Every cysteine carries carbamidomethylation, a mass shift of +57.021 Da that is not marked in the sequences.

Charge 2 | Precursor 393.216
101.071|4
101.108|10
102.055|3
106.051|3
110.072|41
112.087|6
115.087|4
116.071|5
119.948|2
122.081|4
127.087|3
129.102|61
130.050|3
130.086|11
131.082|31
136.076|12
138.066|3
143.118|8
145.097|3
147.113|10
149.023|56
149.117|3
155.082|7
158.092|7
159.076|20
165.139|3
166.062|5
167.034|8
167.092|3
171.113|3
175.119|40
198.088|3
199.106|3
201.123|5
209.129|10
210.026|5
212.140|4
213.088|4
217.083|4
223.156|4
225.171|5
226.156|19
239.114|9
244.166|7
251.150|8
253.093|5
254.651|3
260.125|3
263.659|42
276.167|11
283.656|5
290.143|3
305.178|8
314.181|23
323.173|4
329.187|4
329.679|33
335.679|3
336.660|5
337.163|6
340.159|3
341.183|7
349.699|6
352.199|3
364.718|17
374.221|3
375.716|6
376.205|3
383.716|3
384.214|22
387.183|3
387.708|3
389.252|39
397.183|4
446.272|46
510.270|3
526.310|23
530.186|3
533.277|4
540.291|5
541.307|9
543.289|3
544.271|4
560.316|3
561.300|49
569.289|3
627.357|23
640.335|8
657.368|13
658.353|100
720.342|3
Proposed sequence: SATHLTR, high
Modifications: none
Molecular formula: C32H56N12O11
Bond coverage: 6 of 6
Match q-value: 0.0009
Protein match: Acetohydroxy acid isomeroreductase, catalytic domain protein (C7S16_0039, A0AAW9CVR1)
Residues: 51-57
Organism: Burkholderia thailandensis
Precursor neutral mass: 784.417 Da
Fragment ions: 263.66 (y4^2+); 110.07 (immonium H); 175.12 (y1); 389.25 (y3); 131.08 (a2); 526.31 (y4); 314.18 (y5^2+); 627.36 (y5); 384.21 (parent-H2O^2+); 159.08 (b2); 276.17 (y2); 305.18 (y5-H2O^2+); 341.18 (y6-NH3^2+); 158.09 (y1-NH3); 112.09 (immonium R-NH3); 349.70 (y6^2+); 397.18 (b4); 352.20 (THL internal); 260.13 (b3); 254.65 (y4-H2O^2+); 510.27 (b5)

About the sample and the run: Species in the dataset: Homo sapiens and Burkholderia thailandensis. Experimental condition: extract: total lysate (input); fraction: gel band 9. Digestion of the proteins employed trypsin. Measurements were performed with Q Exactive as the instrument.